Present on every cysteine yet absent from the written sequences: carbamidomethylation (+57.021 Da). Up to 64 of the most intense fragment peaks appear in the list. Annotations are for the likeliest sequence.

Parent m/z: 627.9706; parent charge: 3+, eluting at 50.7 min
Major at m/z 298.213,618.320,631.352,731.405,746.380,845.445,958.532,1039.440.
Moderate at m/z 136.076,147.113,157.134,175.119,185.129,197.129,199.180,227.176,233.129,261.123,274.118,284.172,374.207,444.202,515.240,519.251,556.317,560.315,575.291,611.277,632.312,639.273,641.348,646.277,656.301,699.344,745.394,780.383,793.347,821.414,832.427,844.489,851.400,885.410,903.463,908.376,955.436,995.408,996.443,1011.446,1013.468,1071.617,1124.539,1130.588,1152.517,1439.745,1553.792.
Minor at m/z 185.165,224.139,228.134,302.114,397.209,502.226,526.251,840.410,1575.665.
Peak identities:
147.113	y1
284.172	y2
444.202	y3
515.240	y4
646.277	y5
793.347	y6
908.376	y7
995.408	y8
136.076	Y immonium
Candidates:
1) [Carbamyl]-KPYLITQSDFMACHK - outside chance
Measured neutral mass: 1880.890 Da

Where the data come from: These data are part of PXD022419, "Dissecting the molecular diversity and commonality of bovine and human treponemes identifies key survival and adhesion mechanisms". Recorded for this sample: organism: Treponema phagedenis; material: cell pellet. Digestion enzyme: trypsin. Acquisition was done on Q Exactive.